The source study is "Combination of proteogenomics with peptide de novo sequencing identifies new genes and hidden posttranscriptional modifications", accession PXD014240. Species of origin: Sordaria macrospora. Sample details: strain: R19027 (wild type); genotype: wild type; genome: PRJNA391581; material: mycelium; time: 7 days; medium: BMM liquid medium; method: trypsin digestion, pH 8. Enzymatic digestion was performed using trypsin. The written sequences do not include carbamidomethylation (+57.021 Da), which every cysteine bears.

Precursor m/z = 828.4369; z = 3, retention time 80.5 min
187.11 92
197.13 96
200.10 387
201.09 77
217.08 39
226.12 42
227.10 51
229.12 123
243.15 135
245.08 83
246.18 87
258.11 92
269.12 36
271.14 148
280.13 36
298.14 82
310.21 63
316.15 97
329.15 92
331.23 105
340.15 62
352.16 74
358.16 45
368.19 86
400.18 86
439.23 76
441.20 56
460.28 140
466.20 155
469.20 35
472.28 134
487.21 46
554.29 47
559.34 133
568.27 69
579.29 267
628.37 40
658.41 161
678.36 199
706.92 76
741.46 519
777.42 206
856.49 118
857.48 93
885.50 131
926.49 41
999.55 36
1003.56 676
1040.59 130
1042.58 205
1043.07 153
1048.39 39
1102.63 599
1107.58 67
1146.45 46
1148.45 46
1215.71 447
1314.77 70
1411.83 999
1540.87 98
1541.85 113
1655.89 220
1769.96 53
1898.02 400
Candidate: AAGAESVQ(deam)IDEPVLVFDLRPEVK
Probability correct: 0.80
Next best: none of these (0.20)
Neutral mass: 2482.289 Da
What each peak is:
187.11 92 int(SV)
197.13 96 int(PV)
200.10 387 b3
201.09 77 int(AE)
217.08 39 int(ES)
226.12 42 ?
227.10 51 int(EP)
229.12 123 int(VQ(deam))
243.15 135 a4
245.08 83 int(DE)
246.18 87 y2
258.11 92 int(GAE)
269.12 36 ?
271.14 148 b4
280.13 36 ?
298.14 82 int(ESV-H2O)
310.21 63 int(PVL)
316.15 97 int(ESV)
329.15 92 int(AGAE)
331.23 105 ?
340.15 62 ?
352.16 74 ?
358.16 45 int(Q(deam)ID)
368.19 86 ?
400.18 86 b5
439.23 76 ?
441.20 56 int(DEPV)
460.28 140 ?
466.20 155 ?
469.20 35 b6-H2O
472.28 134 y4
487.21 46 b6
554.29 47 ?
559.34 133 ?
568.27 69 b7-H2O
579.29 267 ?
628.37 40 y5
658.41 161 ?
678.36 199 ?
706.92 76 ?
741.46 519 y6
777.42 206 ?
856.49 118 y7
857.48 93 ?
885.50 131 ?
926.49 41 ?
999.55 36 ?
1003.56 676 y8
1040.59 130 ?
1042.58 205 y18++
1043.07 153 ?
1048.39 39 ?
1102.63 599 y9
1107.58 67 ?
1146.45 46 ?
1148.45 46 ?
1215.71 447 y10
1314.77 70 y11
1411.83 999 y12
1540.87 98 y13
1541.85 113 ?
1655.89 220 y14
1769.96 53 ?
1898.02 400 y16